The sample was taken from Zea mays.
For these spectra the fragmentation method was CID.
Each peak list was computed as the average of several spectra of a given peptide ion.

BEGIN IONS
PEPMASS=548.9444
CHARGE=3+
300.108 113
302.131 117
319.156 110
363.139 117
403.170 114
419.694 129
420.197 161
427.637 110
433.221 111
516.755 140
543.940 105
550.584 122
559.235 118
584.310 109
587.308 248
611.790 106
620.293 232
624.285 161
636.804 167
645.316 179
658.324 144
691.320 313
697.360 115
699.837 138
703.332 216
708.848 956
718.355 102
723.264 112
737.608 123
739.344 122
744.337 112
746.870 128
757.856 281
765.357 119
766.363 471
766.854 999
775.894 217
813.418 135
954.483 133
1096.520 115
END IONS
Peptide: LDTTRPQAAAAETN(+0.98)GK
Match confidence: 99%
Modified residues: deamidation on N14
Molecular formula: C67H113N21O27
Bonds covered: 8 of 15
Order not fixed by the main ion series: T4-R5, P6-A9, A11-E12, N14-K16
Fragment ions:
| m/z | ion |
|---|---|
| 708.848 | y14^2 |
| 766.363 | y15^2 |
| 691.320 | y7 |
| 757.856 | y15-NH3^2 |
| 587.308 | b5 |
| 620.293 | y6 |
| 420.197 | y4 |
| 658.324 | y13^2 |
| 699.837 | y14-H2O^2 |
| 954.483 | b9 |
| 302.131 | y3-NH3 |
| 403.170 | y4-NH3 |
| 744.337 | y8-H2O |
| 433.221 | b8-H2O^2 |
| 319.156 | y3 |